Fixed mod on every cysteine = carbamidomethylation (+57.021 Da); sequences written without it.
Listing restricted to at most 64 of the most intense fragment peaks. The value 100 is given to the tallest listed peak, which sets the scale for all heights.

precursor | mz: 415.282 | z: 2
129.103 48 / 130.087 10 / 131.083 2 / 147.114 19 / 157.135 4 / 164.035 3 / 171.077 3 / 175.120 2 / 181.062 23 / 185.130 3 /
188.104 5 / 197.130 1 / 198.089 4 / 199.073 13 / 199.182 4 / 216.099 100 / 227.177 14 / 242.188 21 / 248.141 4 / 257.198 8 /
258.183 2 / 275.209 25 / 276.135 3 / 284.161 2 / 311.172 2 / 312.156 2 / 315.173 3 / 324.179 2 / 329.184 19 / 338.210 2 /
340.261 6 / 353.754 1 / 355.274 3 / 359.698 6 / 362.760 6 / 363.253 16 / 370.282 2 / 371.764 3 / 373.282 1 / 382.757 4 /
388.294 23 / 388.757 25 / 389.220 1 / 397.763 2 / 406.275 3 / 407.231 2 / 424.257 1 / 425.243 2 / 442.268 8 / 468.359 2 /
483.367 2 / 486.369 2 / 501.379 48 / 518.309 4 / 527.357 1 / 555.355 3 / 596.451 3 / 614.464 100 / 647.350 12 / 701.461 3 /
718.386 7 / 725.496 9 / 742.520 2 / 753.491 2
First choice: SQILLKK (99%)
Molecular formula: C38H72N10O10
Intensity explained: 79%
Neutral mass: 828.549 Da
Order not shown by the fragments: none
Assignments: 216.099 (b2); 614.464 (y5); 501.379 (y4); 129.103 (y1-H2O); 275.209 (y2); 388.294 (y3); 242.188 (internal-LK); 147.114 (y1); 329.184 (b3); 363.253 (y6-NH3++); 227.177 (internal-IL); 199.073 (b2-NH3); 130.087 (y1-NH3); 725.496 (y6-NH3); 442.268 (b4); 257.198 (y2-H2O); 340.261 (internal-ILL); 188.104 (a2); 199.182 (internal-IL-CO); 198.089 (b2-H2O); 371.764 (y6++); 355.274 (internal-LLK); 406.275 (precursor-H2O++); 555.355 (b5); 468.359 (internal-ILLK); 312.156 (b3-NH3); 742.520 (y6); 483.367 (y4-H2O); 370.282 (y3-H2O); 258.183 (y2-NH3); 311.172 (b3-H2O); 425.243 (b4-NH3); 424.257 (b4-H2O); 527.357 (a5)

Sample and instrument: Sampled organism(s): Homo sapiens. Method used for fragmentation: HCD.